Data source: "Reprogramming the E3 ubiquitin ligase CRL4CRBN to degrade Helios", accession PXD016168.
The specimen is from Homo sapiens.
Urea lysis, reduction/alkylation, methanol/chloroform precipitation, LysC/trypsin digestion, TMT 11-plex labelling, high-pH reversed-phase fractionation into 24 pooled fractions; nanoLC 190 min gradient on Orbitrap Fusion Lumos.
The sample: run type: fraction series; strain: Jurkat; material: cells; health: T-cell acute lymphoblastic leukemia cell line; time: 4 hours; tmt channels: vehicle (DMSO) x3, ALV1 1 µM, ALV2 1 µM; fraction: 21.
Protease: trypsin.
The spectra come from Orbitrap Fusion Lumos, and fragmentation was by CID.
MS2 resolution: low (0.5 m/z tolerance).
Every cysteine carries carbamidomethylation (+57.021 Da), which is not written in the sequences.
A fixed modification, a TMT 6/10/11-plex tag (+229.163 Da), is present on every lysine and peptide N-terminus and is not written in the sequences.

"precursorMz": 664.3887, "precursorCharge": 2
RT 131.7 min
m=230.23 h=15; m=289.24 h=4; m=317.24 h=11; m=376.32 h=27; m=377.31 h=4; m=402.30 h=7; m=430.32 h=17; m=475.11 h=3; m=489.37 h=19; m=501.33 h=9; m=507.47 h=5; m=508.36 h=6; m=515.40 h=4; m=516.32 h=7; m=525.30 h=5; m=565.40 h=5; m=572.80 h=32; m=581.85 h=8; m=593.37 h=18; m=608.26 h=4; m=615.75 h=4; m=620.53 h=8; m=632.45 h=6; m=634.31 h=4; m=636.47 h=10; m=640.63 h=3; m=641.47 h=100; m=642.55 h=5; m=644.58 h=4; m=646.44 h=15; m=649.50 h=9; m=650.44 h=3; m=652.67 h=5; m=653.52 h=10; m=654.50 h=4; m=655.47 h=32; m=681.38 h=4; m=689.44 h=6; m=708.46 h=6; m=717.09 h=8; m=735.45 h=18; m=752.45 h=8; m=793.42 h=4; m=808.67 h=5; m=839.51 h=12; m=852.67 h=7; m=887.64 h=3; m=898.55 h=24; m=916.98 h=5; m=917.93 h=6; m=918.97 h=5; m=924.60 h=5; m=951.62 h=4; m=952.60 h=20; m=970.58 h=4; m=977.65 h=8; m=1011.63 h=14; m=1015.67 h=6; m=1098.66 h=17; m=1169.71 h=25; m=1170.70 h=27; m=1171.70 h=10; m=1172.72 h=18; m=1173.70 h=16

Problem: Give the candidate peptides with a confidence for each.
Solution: SYLDMLK - 0.90

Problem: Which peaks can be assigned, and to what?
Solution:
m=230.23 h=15 unassigned; m=289.24 h=4 a1; m=317.24 h=11 b1; m=376.32 h=27 y1; m=377.31 h=4 y1 M+1; m=402.30 h=7 unassigned; m=430.32 h=17 unassigned; m=475.11 h=3 unassigned; m=489.37 h=19 y2; m=501.33 h=9 unassigned; m=507.47 h=5 unassigned; m=508.36 h=6 unassigned; m=515.40 h=4 unassigned; m=516.32 h=7 unassigned; m=525.30 h=5 unassigned; m=565.40 h=5 a3; m=572.80 h=32 unassigned; m=581.85 h=8 unassigned; m=593.37 h=18 b3; m=608.26 h=4 unassigned; m=615.75 h=4 unassigned; m=620.53 h=8 y3; m=632.45 h=6 unassigned; m=634.31 h=4 unassigned; m=636.47 h=10 unassigned; m=640.63 h=3 unassigned; m=641.47 h=100 unassigned; m=642.55 h=5 unassigned; m=644.58 h=4 unassigned; m=646.44 h=15 unassigned; m=649.50 h=9 unassigned; m=650.44 h=3 unassigned; m=652.67 h=5 unassigned; m=653.52 h=10 unassigned; m=654.50 h=4 unassigned; m=655.47 h=32 precursor-H2O²⁺; m=681.38 h=4 unassigned; m=689.44 h=6 unassigned; m=708.46 h=6 b4; m=717.09 h=8 unassigned; m=735.45 h=18 y4; m=752.45 h=8 unassigned; m=793.42 h=4 unassigned; m=808.67 h=5 unassigned; m=839.51 h=12 b5; m=852.67 h=7 unassigned; m=887.64 h=3 unassigned; m=898.55 h=24 unassigned; m=916.98 h=5 unassigned; m=917.93 h=6 unassigned; m=918.97 h=5 unassigned; m=924.60 h=5 a6; m=951.62 h=4 unassigned; m=952.60 h=20 b6; m=970.58 h=4 unassigned; m=977.65 h=8 unassigned; m=1011.63 h=14 y6; m=1015.67 h=6 unassigned; m=1098.66 h=17 unassigned; m=1169.71 h=25 unassigned; m=1170.70 h=27 unassigned; m=1171.70 h=10 unassigned; m=1172.72 h=18 unassigned; m=1173.70 h=16 unassigned

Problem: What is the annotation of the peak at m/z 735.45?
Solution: The peak at m/z 735.45 belongs to y4, i.e. the last 4 residues (DMLK), charge 1+.

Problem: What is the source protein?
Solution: Piezo-type mechanosensitive ion channel component 1 (PIEZO1, Q92508), residues 1153 to 1159.

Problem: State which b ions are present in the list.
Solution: b1, b3, b4, b5 and b6.